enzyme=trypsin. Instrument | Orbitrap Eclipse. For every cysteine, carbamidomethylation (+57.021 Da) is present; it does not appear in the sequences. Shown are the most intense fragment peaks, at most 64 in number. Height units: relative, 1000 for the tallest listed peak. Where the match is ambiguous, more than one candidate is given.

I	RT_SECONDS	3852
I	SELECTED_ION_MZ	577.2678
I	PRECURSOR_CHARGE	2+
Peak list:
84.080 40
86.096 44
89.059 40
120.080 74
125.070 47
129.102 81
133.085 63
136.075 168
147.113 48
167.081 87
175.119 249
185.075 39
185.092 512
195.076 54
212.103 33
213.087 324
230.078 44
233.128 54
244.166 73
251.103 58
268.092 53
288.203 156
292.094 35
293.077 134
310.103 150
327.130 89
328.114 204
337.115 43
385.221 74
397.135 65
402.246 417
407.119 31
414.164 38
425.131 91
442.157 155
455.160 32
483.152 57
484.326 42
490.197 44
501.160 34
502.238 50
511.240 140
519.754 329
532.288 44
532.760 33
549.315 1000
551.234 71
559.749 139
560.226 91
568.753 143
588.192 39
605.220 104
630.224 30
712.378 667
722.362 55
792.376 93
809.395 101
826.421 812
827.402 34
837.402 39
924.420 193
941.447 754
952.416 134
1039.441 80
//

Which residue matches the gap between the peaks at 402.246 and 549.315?
The distance between the peaks is 147.069, which fits the residue mass of phenylalanine (F), 147.068.

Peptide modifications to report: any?
The answer is no.

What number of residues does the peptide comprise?
It has 9 residues.

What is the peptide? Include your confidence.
{"DPDNYFNIR": 0.99}

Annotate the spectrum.
mz,ion
86.10,L/I immonium
120.08,F immonium
136.08,Y immonium
175.12,y1
185.09,a2
195.08,b2-H2O
213.09,b2
230.08,internal DN
288.20,y2
310.10,b3-H2O
327.13,internal PDN
328.11,b3
385.22,y3-NH3
402.25,y3
414.16,a4
425.13,b4-NH3
442.16,b4
490.20,internal PDNY
511.24,y8-NH3++
519.75,y8++
532.29,y4-NH3
549.32,y4
568.75,precursor-NH3++
588.19,b5-NH3
605.22,b5
712.38,y5
809.40,y6-NH3
826.42,y6
924.42,y7-NH3
941.45,y7